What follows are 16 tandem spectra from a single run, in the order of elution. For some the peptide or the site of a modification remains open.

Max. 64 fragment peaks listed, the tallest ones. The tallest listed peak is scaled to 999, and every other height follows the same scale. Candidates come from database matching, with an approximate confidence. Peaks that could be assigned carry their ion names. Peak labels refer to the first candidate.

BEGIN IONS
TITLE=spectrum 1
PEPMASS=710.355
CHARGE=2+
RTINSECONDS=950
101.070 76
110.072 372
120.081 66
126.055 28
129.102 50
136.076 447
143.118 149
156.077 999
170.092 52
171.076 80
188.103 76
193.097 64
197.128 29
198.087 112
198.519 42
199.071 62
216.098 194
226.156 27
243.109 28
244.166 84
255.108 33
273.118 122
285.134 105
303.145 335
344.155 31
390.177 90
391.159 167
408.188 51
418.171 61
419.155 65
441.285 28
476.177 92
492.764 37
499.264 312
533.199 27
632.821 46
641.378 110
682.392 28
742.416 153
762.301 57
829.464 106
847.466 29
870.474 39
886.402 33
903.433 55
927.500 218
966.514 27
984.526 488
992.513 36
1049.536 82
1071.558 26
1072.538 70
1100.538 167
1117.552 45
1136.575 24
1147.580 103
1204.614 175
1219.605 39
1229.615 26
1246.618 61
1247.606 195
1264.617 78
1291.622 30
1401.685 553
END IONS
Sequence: unknown

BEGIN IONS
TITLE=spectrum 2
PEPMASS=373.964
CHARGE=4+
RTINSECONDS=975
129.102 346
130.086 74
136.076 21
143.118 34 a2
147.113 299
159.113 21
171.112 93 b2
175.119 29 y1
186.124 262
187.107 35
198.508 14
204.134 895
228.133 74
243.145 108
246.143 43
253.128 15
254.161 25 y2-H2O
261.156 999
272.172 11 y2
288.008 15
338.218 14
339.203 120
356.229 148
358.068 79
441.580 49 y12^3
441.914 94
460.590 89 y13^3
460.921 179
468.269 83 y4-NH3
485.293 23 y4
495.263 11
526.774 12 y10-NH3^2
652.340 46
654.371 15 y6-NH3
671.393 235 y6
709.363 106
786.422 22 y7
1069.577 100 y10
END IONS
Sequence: LGPRPSVDSVGRPR
Probability: 0.98
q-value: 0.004
Source protein: ADF-H domain-containing protein (SMACR_01871, A0A8S8ZX27)
Protein's organism: Sordaria macrospora

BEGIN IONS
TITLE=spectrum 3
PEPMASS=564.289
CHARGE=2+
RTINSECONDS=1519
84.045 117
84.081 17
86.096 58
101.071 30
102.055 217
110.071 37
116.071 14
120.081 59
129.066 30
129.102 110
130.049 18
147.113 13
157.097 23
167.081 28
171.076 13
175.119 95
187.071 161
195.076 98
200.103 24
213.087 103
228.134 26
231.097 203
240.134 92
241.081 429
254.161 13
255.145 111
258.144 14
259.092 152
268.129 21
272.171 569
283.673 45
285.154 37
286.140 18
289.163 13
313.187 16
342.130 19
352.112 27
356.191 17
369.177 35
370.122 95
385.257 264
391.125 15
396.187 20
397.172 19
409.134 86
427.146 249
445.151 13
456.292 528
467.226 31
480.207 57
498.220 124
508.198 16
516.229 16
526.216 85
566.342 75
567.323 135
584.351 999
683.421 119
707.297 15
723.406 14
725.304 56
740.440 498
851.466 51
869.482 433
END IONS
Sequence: not identified

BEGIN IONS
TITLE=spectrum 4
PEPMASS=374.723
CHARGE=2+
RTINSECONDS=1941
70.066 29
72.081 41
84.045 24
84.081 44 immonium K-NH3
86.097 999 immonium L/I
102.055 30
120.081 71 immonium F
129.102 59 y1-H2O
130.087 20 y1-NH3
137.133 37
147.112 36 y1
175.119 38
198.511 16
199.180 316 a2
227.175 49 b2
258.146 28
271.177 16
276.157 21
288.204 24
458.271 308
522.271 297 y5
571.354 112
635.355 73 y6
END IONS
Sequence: IIFNGGK
Probability: 0.40

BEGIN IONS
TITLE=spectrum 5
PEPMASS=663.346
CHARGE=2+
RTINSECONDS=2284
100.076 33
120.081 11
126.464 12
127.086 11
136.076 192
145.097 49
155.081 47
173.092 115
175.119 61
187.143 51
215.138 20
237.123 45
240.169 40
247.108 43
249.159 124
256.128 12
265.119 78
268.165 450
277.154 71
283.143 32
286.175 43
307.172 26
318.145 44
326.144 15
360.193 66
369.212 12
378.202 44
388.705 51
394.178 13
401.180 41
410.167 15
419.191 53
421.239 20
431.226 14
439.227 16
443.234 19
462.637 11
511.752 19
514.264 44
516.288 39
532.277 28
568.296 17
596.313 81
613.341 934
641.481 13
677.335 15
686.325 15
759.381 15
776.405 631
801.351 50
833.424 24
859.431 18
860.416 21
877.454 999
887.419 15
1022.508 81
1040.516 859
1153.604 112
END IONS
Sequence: unknown

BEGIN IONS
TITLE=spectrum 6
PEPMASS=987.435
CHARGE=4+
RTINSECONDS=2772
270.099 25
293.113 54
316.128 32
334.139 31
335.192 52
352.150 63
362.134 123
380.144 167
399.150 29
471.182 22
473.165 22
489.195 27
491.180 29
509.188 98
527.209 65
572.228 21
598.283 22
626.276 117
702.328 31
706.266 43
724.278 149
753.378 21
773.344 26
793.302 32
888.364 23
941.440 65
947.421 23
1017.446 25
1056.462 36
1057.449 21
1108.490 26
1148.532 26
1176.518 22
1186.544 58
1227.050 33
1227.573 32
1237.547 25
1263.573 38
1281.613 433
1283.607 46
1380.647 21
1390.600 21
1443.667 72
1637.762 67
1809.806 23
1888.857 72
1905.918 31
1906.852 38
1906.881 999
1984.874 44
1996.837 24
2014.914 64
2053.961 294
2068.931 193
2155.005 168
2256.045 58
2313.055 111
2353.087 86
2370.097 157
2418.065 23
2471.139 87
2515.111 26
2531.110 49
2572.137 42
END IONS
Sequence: unidentified

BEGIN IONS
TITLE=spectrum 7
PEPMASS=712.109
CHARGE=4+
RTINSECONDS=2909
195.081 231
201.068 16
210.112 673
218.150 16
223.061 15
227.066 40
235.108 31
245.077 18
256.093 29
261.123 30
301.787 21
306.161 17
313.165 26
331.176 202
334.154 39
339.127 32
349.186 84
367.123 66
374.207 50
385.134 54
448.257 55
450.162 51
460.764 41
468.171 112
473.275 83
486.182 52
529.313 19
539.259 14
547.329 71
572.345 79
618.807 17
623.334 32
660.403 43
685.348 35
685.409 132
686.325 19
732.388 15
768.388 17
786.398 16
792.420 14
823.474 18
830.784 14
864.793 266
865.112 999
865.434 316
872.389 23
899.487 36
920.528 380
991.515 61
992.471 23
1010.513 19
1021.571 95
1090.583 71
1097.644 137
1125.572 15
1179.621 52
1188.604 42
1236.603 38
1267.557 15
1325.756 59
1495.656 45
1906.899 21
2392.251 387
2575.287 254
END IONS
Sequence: not identified

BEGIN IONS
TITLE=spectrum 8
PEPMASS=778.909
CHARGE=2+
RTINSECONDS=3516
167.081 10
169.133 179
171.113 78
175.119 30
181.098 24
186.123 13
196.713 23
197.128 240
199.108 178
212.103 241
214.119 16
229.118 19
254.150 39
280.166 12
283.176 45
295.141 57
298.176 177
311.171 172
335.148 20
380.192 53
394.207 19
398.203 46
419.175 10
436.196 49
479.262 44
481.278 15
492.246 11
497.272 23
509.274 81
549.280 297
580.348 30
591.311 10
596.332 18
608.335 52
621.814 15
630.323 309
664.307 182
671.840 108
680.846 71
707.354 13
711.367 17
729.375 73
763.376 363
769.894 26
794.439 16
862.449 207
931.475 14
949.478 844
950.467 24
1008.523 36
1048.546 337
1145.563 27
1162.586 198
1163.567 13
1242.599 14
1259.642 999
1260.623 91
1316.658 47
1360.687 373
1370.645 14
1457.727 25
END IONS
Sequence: no confident match

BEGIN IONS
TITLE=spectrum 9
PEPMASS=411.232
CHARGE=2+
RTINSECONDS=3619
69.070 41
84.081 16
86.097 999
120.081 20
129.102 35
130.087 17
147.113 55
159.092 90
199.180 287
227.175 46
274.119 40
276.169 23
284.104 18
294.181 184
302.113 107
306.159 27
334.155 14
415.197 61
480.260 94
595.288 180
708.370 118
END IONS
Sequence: unknown

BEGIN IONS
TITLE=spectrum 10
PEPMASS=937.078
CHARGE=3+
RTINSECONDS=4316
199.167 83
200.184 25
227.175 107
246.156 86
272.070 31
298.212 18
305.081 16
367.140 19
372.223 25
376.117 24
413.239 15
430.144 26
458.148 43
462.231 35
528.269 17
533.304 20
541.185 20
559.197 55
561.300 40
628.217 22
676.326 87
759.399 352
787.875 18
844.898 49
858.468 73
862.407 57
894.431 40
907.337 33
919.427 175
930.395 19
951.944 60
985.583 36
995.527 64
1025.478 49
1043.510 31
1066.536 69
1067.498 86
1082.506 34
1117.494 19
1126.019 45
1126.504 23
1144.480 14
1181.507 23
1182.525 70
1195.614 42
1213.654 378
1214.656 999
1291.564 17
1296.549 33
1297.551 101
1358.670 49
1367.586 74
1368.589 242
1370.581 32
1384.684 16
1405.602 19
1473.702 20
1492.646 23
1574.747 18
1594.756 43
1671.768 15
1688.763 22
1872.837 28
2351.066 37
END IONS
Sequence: unassigned

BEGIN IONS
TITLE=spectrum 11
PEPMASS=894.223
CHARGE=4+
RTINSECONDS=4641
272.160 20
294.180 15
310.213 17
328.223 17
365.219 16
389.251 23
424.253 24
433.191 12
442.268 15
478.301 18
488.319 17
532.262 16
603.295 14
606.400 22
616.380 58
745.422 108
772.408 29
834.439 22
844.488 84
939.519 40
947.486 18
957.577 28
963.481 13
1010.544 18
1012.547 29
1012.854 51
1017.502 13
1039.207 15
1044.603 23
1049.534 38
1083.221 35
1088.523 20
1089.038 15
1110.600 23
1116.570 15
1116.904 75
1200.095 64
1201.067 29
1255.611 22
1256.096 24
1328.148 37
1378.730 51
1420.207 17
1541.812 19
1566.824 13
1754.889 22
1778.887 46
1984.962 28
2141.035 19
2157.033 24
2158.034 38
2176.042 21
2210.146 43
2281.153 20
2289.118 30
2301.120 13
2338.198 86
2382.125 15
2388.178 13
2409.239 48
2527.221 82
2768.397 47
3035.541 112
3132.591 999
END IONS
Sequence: no confident match

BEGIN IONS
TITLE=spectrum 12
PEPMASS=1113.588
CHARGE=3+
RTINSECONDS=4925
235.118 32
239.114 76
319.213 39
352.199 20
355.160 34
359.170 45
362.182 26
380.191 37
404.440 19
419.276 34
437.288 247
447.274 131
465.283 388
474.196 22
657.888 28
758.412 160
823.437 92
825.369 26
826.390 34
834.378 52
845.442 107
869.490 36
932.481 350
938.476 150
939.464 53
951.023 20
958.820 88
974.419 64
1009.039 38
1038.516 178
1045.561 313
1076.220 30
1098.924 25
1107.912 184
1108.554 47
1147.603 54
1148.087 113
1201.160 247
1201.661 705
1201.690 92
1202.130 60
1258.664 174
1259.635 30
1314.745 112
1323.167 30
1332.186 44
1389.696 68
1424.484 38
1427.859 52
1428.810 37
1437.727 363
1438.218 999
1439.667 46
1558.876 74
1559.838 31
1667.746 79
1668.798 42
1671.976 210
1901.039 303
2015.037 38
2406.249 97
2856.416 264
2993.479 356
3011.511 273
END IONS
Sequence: unassigned

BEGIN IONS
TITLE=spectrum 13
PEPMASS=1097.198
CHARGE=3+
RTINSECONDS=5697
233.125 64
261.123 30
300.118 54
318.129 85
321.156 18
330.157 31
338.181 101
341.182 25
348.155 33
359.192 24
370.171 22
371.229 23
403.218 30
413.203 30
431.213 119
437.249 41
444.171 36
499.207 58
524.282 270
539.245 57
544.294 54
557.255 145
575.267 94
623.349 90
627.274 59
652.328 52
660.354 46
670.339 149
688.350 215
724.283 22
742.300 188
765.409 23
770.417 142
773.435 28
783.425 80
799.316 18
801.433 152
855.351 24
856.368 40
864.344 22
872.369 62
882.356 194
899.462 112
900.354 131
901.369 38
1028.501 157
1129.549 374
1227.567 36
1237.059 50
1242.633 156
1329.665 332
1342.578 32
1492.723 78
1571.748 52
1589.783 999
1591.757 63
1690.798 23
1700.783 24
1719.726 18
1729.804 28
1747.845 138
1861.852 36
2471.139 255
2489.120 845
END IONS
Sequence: no confident match

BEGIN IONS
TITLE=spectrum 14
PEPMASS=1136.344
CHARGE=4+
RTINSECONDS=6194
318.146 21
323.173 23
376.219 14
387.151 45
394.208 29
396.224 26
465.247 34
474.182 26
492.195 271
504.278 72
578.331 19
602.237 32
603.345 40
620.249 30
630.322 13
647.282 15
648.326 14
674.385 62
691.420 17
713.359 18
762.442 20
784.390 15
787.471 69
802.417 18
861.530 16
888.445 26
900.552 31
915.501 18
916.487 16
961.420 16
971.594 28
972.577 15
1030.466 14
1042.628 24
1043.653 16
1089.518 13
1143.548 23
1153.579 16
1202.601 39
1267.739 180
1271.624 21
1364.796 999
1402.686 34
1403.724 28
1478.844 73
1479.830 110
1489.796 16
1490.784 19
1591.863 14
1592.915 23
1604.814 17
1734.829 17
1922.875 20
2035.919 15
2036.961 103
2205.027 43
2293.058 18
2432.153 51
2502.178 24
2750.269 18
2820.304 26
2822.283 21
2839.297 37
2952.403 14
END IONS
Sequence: unidentified

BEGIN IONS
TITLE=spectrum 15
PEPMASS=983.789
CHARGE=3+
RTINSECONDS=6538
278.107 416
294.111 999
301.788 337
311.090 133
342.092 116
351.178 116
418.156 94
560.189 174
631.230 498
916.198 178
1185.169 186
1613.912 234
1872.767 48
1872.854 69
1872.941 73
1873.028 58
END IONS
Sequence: no peptide assigned

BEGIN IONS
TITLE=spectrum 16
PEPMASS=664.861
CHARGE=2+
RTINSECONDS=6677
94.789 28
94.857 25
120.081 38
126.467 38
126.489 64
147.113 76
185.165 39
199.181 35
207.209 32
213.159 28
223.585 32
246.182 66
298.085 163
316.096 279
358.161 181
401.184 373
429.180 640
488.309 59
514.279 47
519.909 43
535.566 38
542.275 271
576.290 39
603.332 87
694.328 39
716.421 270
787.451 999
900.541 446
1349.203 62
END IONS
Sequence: none found

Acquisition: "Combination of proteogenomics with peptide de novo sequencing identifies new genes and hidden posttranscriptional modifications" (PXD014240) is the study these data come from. Biological source: Sordaria macrospora. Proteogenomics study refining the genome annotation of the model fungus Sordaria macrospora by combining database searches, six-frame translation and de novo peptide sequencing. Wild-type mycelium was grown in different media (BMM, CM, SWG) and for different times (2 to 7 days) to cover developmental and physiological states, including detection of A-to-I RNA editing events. Recorded for this sample: strain: R19027 (wild type); genotype: wild type; genome: PRJNA391581; material: mycelium; time: 7 days; medium: BMM liquid medium; method: trypsin digestion, pH 8. Cleaved with trypsin.